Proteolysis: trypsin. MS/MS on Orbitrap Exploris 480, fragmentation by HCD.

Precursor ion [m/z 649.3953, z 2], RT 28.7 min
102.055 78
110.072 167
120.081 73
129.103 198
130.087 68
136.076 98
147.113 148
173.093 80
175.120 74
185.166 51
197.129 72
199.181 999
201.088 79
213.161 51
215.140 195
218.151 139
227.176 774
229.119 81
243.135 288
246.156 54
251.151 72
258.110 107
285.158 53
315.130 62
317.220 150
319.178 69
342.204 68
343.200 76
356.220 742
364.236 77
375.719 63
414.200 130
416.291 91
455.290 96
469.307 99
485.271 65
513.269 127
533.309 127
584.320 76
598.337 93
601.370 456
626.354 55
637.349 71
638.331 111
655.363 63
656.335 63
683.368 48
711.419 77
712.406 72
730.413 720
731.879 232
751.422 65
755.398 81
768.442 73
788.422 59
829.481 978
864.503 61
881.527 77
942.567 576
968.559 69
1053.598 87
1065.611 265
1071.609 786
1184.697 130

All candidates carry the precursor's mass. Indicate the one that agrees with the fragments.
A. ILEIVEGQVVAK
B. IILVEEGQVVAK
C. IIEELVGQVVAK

A fits best. Series b and y, matched ions: 13 for A, 9 for B and 11 for C.

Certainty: 0.99
Marked peaks: 102.055 Imm-E; 129.103 y1-H2O; 130.087 y1-NH3; 147.113 y1; 185.166 IV-CO internal; 199.181 a2; 213.161 IV internal; 215.140 LE-CO internal; 218.151 y2; 227.176 b2; 229.119 VE internal; 243.135 LE internal; 285.158 GQV internal; 315.130 EGQ internal; 317.220 y3; 342.204 EIV internal; 356.220 b3; 414.200 VEGQ internal; 416.291 y4; 455.290 LEIV internal; 469.307 b4; 601.370 y6; 712.406 y7-H2O; 730.413 y7; 829.481 y8; 942.567 y9; 1053.598 y10-H2O; 1071.609 y10; 1184.697 y11
Probable co-eluting peptide: QYILHLIPSGILHEGKK/3 at m/z 649.38, with 598.337 y5; 655.363 b5; 711.419 y6; 768.442 b6; 881.527 b7; 968.559 y9; 1065.611 b9